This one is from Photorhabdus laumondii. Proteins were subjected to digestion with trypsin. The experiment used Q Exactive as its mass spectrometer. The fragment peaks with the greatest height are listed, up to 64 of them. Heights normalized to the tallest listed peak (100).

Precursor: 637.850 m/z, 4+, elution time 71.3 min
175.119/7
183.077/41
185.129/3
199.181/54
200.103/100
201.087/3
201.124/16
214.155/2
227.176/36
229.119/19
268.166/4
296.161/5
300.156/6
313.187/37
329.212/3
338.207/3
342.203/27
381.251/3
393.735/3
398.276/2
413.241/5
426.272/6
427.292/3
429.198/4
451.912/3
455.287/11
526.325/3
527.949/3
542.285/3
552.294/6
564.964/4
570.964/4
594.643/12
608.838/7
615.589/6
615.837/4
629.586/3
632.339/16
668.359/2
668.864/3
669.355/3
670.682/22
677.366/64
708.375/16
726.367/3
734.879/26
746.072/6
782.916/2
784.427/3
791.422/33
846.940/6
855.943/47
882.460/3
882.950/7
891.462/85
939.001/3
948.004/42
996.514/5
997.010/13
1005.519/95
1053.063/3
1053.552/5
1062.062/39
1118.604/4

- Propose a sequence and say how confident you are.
  AQLLIDLAELDHLTSEELVNRR
Reliability: 99%
Also possible: nothing close

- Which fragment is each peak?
  175.119	y1
183.077	b2-NH3
185.129	int(LA)
199.181	int(LL-CO)
200.103	b2
201.087	int(AE)
201.124	int(ID-CO)
227.176	int(LL)
229.119	int(ID)
296.161	b3-NH3
300.156	int(DLA)
313.187	b3
329.212	y5^2
342.203	int(LID)
393.735	y6^2
398.276	a4
413.241	int(IDLA)
426.272	b4
429.198	int(DLAE)
451.912	y11^3
455.287	int(LLID)
526.325	y4-H2O
527.949	y13^3
552.294	y9^2
570.964	y14^3
594.643	y15^3
608.838	y10^2
632.339	y16^3
668.359	y11-H2O^2
668.864	y11-H2O^2 13C
669.355	y11-H2O^2 13C2
670.682	y17^3
677.366	y11^2
708.375	y18^3
726.367	y12-NH3^2
734.879	y12^2
746.072	y19^3
782.916	y13-NH3^2
791.422	y13^2
846.940	y14-H2O^2
855.943	y14^2
882.460	y15-H2O^2
882.950	y15-NH3^2
891.462	y15^2
939.001	y16-H2O^2
948.004	y16^2
996.514	y17-H2O^2
997.010	y17-NH3^2
1005.519	y17^2
1053.063	y18-H2O^2
1053.552	y18-NH3^2
1062.062	y18^2
1118.604	y19^2

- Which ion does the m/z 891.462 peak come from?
  m/z 891.462: y15^2, the last 15 residues (AELDHLTSEELVNRR), charge 2+.

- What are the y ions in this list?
  y1, y5, y6, y9, y10, y11, y12, y13, y14, y15, y16, y17, y18 and y19.

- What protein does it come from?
  Acetyl-coenzyme A carboxylase carboxyl transferase subunit alpha (accA, Q7N8N1), residues 288 to 309.